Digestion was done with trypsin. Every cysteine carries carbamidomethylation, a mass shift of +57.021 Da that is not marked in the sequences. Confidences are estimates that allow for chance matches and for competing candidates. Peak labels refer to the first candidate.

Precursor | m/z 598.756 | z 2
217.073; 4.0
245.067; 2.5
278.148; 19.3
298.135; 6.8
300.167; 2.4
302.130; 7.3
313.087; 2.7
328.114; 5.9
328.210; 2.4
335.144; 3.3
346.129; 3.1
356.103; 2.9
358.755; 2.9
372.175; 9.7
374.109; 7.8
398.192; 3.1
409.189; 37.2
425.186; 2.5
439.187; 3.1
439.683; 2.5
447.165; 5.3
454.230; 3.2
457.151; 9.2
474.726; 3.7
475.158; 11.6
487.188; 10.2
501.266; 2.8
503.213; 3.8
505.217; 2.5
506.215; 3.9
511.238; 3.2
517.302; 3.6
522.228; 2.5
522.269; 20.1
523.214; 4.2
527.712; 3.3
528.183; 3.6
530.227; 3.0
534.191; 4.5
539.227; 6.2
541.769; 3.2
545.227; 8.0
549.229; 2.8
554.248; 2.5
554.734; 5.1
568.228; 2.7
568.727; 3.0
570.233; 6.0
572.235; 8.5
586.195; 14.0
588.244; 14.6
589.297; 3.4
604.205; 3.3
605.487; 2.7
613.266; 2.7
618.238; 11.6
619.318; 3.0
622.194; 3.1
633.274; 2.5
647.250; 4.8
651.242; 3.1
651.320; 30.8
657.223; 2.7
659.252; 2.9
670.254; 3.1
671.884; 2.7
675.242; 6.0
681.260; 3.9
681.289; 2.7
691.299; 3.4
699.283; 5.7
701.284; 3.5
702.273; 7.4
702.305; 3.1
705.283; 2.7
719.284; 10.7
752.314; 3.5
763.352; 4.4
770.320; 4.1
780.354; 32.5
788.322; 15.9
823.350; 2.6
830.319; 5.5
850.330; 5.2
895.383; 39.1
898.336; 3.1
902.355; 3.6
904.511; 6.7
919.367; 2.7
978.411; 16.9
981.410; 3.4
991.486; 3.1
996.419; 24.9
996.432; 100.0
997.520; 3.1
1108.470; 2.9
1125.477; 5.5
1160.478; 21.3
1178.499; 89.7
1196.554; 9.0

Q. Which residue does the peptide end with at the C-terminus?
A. That is lysine (K).

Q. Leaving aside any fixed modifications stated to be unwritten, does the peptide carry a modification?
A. The answer is no.

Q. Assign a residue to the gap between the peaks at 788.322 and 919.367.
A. The spacing of 131.045 matches methionine (M), whose residue mass is 131.040.

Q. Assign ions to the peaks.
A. y2 +MK at 278.148; y3 +M at 409.189; y4 +L at 522.269; y5 +E at 651.320; y6 +E at 780.354; y7 +D at 895.383; y8 +T at 996.432; y9 +E at 1125.477; b3 +AET at 302.130; b6 +DEE at 675.242; b7 +L at 788.322; b8 +M at 919.367; y7-H2O^2+ at 439.187; y7-NH3^2+ at 439.683; y8-H2O at 978.411; y9-NH3 at 1108.470; y9-H2O^2+ at 554.248; y9-NH3^2+ at 554.734; b5-H2O at 528.183; b6-H2O at 657.223; b7-H2O at 770.320; a6 at 647.250; int. EEL at 372.175; int. EELM at 503.213

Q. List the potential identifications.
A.
* AETDEELMMK (99%)